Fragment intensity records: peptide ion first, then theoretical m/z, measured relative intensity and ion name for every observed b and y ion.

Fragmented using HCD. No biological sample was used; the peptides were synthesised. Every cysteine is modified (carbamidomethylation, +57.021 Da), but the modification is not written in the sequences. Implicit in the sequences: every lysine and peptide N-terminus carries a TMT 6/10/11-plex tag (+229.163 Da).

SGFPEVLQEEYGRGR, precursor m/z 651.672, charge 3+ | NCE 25
175.119 / 33.0% = y1, 223.135 / 9.0% = y4^2+, 232.140 / 15.0% = y2, 304.667 / 74.0% = y5^2+,
317.202 / 11.0% = b1, 369.188 / 42.0% = y6^2+, 497.739 / 13.0% = y8^2+, 521.292 / 27.0% = b3,
603.815 / 80.0% = y10^2+, 608.326 / 26.0% = y5, 716.863 / 26.0% = y12^2+, 737.369 / 11.0% = y6,
747.387 / 100.0% = b5, 818.908 / 17.0% = y14^2+, 846.456 / 67.0% = b6, 889.949 / 32.0% = b14^2+,
959.540 / 24.0% = b7, 994.470 / 19.0% = y8, 1216.641 / 18.0% = b9, 1345.684 / 20.0% = b10

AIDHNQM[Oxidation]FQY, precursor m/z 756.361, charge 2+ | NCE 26
301.207 / 3.0% = b1, 310.140 / 6.0% = y2, 390.714 / 8.0% = b5^2+, 414.291 / 4.0% = b2,
454.743 / 33.0% = b6^2+, 457.208 / 6.0% = y3, 528.261 / 70.0% = b7^2+, 529.318 / 15.0% = b3,
601.795 / 56.0% = b8^2+, 604.244 / 4.0% = y4, 665.824 / 100.0% = b9^2+, 732.302 / 2.0% = y5,
780.420 / 20.0% = b5, 846.345 / 2.0% = y6, 908.479 / 24.0% = b6, 983.404 / 3.0% = y7,
1055.514 / 12.0% = b7, 1098.431 / 2.0% = y8, 1202.583 / 10.0% = b8

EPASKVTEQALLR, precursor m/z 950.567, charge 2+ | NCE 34
175.119 / 44.0% = y1, 288.203 / 4.0% = y2, 359.213 / 79.0% = b1, 401.287 / 3.0% = y3,
456.266 / 6.0% = b2, 472.324 / 6.0% = y4, 527.303 / 8.0% = b3, 535.834 / 4.0% = b6^2+,
586.358 / 5.0% = b7^2+, 600.383 / 28.0% = y5, 614.335 / 4.0% = b4, 643.903 / 2.0% = y9^2+,
650.879 / 11.0% = b8^2+, 687.419 / 6.0% = y10^2+, 714.909 / 30.0% = b9^2+, 722.938 / 3.0% = y11^2+,
729.425 / 7.0% = y6, 750.427 / 30.0% = b10^2+, 771.464 / 100.0% = y12^2+, 806.969 / 21.0% = b11^2+,
830.473 / 14.0% = y7, 863.511 / 9.0% = b12^2+, 929.541 / 14.0% = y8, 971.593 / 10.0% = b5,
1171.709 / 3.0% = b7, 1286.799 / 5.0% = y9, 1300.751 / 7.0% = b8, 1373.831 / 8.0% = y10,
1428.810 / 6.0% = b9, 1444.869 / 5.0% = y11, 1499.847 / 6.0% = b10, 1541.921 / 74.0% = y12,
1612.931 / 3.0% = b11, 1726.015 / 14.0% = b12